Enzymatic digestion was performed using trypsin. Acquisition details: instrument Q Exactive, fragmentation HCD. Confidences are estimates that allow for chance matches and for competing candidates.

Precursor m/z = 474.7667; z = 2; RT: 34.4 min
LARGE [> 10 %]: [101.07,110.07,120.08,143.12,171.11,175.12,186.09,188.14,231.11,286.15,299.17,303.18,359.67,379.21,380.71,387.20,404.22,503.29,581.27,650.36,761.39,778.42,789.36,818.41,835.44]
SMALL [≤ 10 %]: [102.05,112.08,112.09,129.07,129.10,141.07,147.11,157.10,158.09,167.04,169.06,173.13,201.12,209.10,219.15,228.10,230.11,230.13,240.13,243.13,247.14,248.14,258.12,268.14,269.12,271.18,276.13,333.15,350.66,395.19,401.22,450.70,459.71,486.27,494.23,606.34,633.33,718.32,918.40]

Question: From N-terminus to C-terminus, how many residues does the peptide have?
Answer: A total of 8 residues.

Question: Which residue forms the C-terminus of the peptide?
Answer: Residue: arginine (R).

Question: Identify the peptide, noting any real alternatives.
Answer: LGQFVTQR
Reliability: 0.99

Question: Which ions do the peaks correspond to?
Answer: 101.07 -> immonium Q, 112.09 -> immonium R-NH3, 120.08 -> immonium F, 143.12 -> a2, 158.09 -> y1-NH3, 171.11 -> b2, 173.13 -> internal VT-CO, 175.12 -> y1, 186.09 -> internal GQ, 201.12 -> internal VT, 219.15 -> internal FV-CO, 247.14 -> internal FV, 248.14 -> internal QF-CO, 271.18 -> a3, 276.13 -> internal QF, 286.15 -> y2-NH3, 299.17 -> b3, 303.18 -> y2, 333.15 -> internal GQF, 380.71 -> y6-H2O++, 387.20 -> y3-NH3, 404.22 -> y3, 486.27 -> y4-NH3, 503.29 -> y4, 633.33 -> y5-NH3, 650.36 -> y5, 761.39 -> y6-NH3, 778.42 -> y6, 818.41 -> y7-NH3, 835.44 -> y7